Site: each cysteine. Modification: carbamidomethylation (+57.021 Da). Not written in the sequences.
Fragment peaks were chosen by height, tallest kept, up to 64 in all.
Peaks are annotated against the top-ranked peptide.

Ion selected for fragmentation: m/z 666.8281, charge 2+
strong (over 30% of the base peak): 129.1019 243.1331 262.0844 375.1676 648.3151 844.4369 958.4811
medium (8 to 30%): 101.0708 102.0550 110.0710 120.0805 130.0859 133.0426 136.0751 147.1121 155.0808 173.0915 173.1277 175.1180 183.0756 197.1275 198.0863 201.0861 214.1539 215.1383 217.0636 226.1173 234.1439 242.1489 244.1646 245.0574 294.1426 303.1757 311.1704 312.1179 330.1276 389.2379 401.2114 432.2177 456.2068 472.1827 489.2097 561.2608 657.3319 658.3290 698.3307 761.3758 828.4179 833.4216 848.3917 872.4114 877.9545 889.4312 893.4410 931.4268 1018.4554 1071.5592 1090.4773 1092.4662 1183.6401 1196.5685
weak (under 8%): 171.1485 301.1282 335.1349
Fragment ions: 147.11 (y1), 389.24 (y3), 648.32 (y6), 844.44 (y8), 958.48 (y9), 1071.56 (y10), 262.08 (b2), 375.17 (b3), 489.21 (b4), 129.10 (y1-H2O), 130.09 (y1-NH3), 198.09 (b2-CH4SO), 245.06 (b2-NH3), 311.17 (b3-CH4SO), 472.18 (b4-NH3), 456.21 (PVGSD internal), 102.06 (imm E)
Best hit: M[Oxidation]NLNPVGSDLEK
Chance of being right: 99%
Mods: oxidation on M1; Chemical formula: C55H93N15O21S; Calculated monoisotopic mass: 1331.6391 Da; Mass error: +1.9 ppm; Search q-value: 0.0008; Protein match: Myosin-2 essential light chain-like (LOC116306524, A0A6P8J4P7); Location: 39-50; Residues whose order the peaks leave open: M1-N2, P5-V6, G7-D9, L10-E11

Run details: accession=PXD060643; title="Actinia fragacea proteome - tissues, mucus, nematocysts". Sample origin: Actinia fragacea. Sample details: extract: SDT buffer protein extract, trypsin digest. Digestion enzyme: trypsin. Which instrument? Q Exactive HF.